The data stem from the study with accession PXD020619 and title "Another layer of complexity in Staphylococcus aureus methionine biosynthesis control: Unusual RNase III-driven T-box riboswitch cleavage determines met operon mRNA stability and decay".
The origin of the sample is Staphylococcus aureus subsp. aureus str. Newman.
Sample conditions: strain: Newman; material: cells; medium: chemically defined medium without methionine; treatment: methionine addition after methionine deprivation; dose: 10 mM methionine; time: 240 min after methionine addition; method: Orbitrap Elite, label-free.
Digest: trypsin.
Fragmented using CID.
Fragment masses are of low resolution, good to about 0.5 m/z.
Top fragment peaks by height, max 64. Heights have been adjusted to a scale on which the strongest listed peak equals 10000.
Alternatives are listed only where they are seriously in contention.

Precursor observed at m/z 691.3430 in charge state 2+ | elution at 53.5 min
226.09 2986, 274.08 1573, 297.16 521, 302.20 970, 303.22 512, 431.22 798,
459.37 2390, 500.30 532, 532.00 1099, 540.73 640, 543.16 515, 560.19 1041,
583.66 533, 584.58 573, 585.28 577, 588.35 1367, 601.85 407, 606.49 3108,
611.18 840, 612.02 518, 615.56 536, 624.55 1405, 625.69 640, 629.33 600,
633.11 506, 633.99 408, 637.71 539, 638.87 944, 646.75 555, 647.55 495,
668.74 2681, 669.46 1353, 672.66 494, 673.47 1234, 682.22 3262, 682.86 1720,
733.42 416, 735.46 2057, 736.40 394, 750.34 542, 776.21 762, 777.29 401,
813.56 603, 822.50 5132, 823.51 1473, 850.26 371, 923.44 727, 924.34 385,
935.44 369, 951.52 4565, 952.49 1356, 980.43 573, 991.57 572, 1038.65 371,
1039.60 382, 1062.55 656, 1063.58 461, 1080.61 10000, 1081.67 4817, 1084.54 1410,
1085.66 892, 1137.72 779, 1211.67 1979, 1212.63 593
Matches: {"(+57.02)-LMEESFEGVKR": "moderate"}
Measured neutral mass: 1380.671 Da
Peak labels:
ion	m/z
a2	274.08
b2	302.20
y2	303.22
b3	431.22
y4	459.37
y9-H2O 2+	532.00
b4	560.19
y5	588.35
y10 2+	606.49
b5-H2O	629.33
precursor-H2O 2+	682.22
y6	735.46
y6 isotope	736.40
y7	822.50
y7 isotope	823.51
b7	923.44
b7 isotope	924.34
y8	951.52
y8 isotope	952.49
b8	980.43
y9-H2O	1062.55
y9	1080.61
y9 isotope	1081.67
y10	1211.67
y10 isotope	1212.63